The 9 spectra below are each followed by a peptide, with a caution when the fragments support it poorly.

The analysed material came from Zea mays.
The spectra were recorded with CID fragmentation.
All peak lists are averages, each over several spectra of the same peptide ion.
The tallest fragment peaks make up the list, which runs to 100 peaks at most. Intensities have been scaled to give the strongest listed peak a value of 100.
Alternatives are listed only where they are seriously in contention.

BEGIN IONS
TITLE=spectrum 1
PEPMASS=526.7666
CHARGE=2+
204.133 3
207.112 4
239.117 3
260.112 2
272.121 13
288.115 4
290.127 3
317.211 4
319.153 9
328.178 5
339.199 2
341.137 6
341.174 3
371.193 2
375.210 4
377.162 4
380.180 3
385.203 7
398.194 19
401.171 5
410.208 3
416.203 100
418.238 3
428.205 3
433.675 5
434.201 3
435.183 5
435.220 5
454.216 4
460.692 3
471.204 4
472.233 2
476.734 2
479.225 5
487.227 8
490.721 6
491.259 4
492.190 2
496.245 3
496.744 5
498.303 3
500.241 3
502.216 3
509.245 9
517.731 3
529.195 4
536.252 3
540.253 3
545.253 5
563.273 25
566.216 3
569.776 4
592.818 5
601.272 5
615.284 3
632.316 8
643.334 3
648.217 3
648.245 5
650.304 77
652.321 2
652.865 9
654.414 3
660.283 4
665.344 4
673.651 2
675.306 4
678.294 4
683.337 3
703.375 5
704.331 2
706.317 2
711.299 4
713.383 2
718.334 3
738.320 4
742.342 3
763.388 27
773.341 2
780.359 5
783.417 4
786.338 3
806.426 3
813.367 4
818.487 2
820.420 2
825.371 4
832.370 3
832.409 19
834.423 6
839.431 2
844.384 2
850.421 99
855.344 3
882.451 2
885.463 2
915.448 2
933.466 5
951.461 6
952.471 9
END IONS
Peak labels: 204.133 y2, 272.121 b3-H2O, 290.127 b3, 319.153 y3, 385.203 b4-H2O, 398.194 y4-H2O, 416.203 y4, 435.220 internal SISF, 472.233 b5-H2O, 563.273 y5, 632.316 y6-H2O, 650.304 y6, 763.388 y7, 832.370 b8-NH3, 832.409 y8-H2O, 850.421 y8, 933.466 y9-H2O, 951.461 y9
Putative peptide: TTSISFPN(+0.98)GK, very strong

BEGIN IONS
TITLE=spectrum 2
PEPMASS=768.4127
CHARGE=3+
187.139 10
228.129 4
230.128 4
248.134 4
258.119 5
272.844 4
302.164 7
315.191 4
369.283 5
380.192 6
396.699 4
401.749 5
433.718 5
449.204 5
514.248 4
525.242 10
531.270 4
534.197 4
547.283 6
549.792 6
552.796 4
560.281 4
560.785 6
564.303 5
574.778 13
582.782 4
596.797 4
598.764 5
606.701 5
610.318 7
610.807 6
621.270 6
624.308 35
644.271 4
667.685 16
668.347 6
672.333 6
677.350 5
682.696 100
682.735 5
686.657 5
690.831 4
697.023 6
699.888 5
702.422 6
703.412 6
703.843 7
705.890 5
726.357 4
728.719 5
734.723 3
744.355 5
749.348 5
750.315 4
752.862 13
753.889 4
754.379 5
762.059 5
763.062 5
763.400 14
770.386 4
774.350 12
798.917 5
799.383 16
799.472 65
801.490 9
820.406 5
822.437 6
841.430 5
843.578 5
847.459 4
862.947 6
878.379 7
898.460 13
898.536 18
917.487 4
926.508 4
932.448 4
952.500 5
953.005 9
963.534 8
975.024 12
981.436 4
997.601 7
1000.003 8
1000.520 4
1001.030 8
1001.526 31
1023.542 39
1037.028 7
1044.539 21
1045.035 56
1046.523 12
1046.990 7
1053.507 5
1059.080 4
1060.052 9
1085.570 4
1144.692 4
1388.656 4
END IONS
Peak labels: 230.128 a2, 258.119 b2, 682.696 y18(3+), 702.422 y6, 744.355 b13-NH3(2+), 752.862 b13(2+), 799.472 y7, 841.430 b15-NH3(2+), 847.459 y14(2+), 898.536 y8, 917.487 y16-H2O(2+), 926.508 y16(2+), 975.024 y17(2+), 997.601 y9, 1023.542 y18(2+), 1059.080 y19(2+), 1144.692 y10, 1388.656 b12-NH3
Putative peptide: WAPPGTHFHQFVVPPIIGFR, very strong

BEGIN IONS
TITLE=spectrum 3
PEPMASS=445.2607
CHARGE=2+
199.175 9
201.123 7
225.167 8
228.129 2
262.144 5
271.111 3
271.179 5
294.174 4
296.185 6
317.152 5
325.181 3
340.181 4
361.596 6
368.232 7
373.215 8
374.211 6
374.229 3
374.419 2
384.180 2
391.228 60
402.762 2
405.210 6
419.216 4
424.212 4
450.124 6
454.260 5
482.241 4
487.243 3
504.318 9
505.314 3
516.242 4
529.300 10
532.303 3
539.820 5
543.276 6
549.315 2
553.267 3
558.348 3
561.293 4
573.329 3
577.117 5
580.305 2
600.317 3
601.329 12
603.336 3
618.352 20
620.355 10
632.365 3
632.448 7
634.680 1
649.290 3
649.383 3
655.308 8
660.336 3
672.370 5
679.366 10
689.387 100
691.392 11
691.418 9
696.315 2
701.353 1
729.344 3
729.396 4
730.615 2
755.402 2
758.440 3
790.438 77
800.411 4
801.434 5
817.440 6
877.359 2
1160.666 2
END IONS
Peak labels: 201.123 b2, 228.129 internal NL, 294.174 y2, 325.181 internal NLP, 373.215 y3-H2O, 374.211 y3-NH3, 391.228 y3, 504.318 y4, 505.314 y4+i, 601.329 y5-NH3, 618.352 y5, 672.370 y6-NH3, 689.387 y6, 790.438 y7
Putative peptide: VTANLPFK, very strong

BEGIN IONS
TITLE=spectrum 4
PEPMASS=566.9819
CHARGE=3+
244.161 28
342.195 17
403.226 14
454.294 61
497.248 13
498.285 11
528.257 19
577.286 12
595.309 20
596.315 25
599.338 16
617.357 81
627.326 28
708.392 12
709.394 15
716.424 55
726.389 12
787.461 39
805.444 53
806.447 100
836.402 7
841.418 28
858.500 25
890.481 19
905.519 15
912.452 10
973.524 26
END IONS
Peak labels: 244.161 y2, 342.195 b3, 454.294 y4, 498.285 b5, 599.338 a6, 617.357 y5, 627.326 b6, 708.392 b7-H2O, 716.424 y6, 726.389 b7, 787.461 y7, 841.418 b8, 858.500 y8, 912.452 b9, 973.524 y9
Putative peptide: VLEVGEVDAAVYPLPK, very strong

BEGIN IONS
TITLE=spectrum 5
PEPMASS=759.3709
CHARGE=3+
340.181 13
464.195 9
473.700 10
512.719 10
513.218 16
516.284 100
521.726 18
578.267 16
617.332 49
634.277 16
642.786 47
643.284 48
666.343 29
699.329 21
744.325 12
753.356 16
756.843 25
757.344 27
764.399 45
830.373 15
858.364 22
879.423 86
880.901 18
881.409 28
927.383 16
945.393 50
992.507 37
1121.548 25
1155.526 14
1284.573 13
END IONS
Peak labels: 340.181 internal PIE, 464.195 b9-H2O(2+), 512.719 b10-H2O(2+), 513.218 b10-NH3(2+), 516.284 y4, 521.726 b10(2+), 578.267 b11(2+), 617.332 y5, 634.277 b12-NH3(2+), 642.786 b12(2+), 643.284 b12(2+)+i, 666.343 y11(2+), 699.329 b13(2+), 744.325 b7, 753.356 precursor-H2O(3+), 756.843 b14(2+), 757.344 b14(2+)+i, 764.399 y6, 830.373 b15(2+), 858.364 b8, 879.423 y7, 880.901 b16(2+), 881.409 b16(2+)+i, 927.383 b9-H2O, 945.393 b9, 992.507 y8, 1121.548 y9, 1155.526 b11, 1284.573 b12
Putative peptide: YHAN(+0.98)GVTNSPIEIDFTPPFR, very strong

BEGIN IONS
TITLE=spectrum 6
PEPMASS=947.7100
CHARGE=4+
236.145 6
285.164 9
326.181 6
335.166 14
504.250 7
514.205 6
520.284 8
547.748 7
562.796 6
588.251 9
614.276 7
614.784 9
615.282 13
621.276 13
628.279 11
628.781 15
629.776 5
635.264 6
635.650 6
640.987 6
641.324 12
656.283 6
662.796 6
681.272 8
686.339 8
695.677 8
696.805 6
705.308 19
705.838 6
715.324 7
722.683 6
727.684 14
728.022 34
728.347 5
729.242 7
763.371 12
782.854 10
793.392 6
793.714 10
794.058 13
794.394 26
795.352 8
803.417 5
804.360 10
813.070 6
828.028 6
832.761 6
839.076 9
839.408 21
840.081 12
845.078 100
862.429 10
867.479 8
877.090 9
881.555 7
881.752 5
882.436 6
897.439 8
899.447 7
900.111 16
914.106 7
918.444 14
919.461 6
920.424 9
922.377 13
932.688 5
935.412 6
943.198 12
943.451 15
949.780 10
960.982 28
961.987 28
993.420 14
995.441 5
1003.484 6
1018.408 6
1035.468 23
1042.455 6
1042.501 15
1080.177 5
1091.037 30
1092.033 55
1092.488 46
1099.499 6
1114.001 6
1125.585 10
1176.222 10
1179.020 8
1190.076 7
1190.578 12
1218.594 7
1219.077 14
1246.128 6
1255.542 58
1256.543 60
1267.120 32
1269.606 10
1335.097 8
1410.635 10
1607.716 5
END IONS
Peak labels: 520.284 y4, 562.796 y9(2+), 588.251 internal PYPTE, 621.276 b5, 628.279 b10(2+), 628.781 b10(2+)+i, 640.987 y17(3+), 641.324 y17(3+)+i, 696.805 b12-NH3(2+), 705.308 b12(2+), 727.684 y19(3+), 728.022 y19(3+)+i, 728.347 y19(3+)+2i, 793.714 y21(3+), 794.058 y21(3+)+i, 794.394 y21(3+)+2i, 795.352 b14-H2O(2+), 804.360 b14(2+), 845.078 y23(3+), 867.479 y7, 899.447 y24(3+), 918.444 y25(3+), 922.377 b7, 943.198 precursor-H2O(4+), 943.451 precursor-NH3(4+), 960.982 y17(2+), 1035.468 b8, 1042.501 y18(2+), 1091.037 y19(2+), 1092.488 b9, 1190.076 y21(2+), 1190.578 y21(2+)+i, 1218.594 y22(2+), 1219.077 y22(2+)+i, 1255.542 b10, 1256.543 b10+i, 1267.120 y23(2+), 1607.716 b14
Putative peptide: YVDDKDWLGYPGPTPYPTEIGNGQWASFLHVHK, strong

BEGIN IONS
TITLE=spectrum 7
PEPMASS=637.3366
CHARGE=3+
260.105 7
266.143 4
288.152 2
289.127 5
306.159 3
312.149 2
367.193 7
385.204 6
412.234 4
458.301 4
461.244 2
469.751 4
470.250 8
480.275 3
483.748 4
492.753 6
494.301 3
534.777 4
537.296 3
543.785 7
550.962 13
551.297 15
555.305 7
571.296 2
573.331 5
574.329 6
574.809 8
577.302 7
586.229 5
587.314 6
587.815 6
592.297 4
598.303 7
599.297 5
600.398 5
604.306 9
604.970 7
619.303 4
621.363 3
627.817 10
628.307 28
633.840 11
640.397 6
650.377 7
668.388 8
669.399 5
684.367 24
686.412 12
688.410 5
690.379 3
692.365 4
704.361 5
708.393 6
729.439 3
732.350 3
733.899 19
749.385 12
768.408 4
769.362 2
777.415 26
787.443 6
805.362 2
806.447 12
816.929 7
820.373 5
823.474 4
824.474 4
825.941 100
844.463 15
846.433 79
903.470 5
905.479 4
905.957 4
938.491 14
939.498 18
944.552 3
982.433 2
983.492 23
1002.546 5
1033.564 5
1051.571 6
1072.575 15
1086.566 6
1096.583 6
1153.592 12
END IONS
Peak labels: 260.105 b2, 288.152 internal SVT, 385.204 internal PSVT, 550.962 y16(3+), 551.297 y16(3+)+i, 555.305 internal PSVTLG, 577.302 y11(2+), 604.306 y17(3+), 633.840 y12(2+), 684.367 y13(2+), 692.365 y6, 732.350 y7-NH3, 733.899 y14(2+), 749.385 y7, 768.408 y15-H2O(2+), 777.415 y15(2+), 816.929 y16-H2O(2+), 825.941 y16(2+), 846.433 y8, 905.957 y17(2+), 983.492 y9, 1096.583 y10, 1153.592 y11
Putative peptide: VC(+57.02)PSVTLGLHPGEAFAVR, very strong

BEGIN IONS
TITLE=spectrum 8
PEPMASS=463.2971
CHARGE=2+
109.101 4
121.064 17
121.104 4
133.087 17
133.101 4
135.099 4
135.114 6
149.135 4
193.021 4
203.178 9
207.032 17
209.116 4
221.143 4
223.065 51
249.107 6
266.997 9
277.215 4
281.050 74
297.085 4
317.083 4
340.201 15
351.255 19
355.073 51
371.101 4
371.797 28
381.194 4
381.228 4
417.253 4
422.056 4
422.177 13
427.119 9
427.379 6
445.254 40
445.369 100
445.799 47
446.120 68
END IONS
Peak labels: no ion series assigned
Putative peptide: VHLLALIF, weak

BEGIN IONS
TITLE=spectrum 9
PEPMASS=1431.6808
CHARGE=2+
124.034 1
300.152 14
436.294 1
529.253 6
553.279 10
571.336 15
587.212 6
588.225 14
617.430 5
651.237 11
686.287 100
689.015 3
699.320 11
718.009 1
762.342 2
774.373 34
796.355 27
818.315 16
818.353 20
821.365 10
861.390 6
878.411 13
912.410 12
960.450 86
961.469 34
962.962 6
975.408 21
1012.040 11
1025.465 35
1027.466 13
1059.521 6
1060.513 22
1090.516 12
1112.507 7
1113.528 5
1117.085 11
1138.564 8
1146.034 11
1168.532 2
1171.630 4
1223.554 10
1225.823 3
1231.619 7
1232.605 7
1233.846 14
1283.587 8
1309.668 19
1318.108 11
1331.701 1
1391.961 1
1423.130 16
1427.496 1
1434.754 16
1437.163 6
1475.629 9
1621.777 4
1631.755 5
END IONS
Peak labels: 300.152 b3, 553.279 y4, 686.287 b6, 912.410 b8, 960.450 y7, 961.469 y7+i, 1025.465 b9, 1059.521 y8, 1112.507 b10, 1113.528 y9-NH3, 1223.554 b11-H2O, 1231.619 y10, 1232.605 y10+i, 1423.130 precursor-NH3(2+), 1475.629 b13, 1621.777 y14, 1631.755 b15
Putative peptide: VEAEEQPEISEAYGVTAVPYFVFC(+57.02)K, strong